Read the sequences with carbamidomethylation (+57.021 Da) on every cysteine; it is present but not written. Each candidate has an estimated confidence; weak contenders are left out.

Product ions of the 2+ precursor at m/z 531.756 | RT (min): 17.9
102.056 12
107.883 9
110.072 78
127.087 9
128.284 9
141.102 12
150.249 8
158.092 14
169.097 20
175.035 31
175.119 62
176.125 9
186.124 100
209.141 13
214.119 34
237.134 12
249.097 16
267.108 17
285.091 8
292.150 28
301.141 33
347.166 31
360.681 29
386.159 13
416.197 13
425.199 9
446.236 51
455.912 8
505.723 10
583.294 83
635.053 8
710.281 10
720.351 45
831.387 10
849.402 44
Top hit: NVEHHVGDR
P(correct): 0.99
Next best: none
Modifications: none; Formula: C43H67N17O15; Explained intensity: 78%; Bonds covered: 6 of 8; Precursor neutral mass: 1061.497 Da; Stretches of unproven order: N1-V2, G7-D8
Labelled peaks: y1 (175.119), y3 (347.166), y4 (446.236), y5 (583.294), y5 2+ (292.150), y6 (720.351), y6 2+ (360.681), y7 (849.402), y7 2+ (425.199), b2 (214.119), y1-NH3 (158.092), y7-H2O (831.387), y7-H2O 2+ (416.197), a2 (186.124), internal HV-CO (209.141), internal HV (237.134), internal EH-H2O (249.097), internal EH (267.108), imm E (102.056), imm H (110.072)

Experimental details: The biological material was derived from Arabidopsis thaliana. Conditions of this sample: genotype: FER-GFP transgenic; treatment: FER-GFP pull-down. The enzyme used for digestion was trypsin. The spectra come from Q Exactive Plus, and fragmentation was by HCD.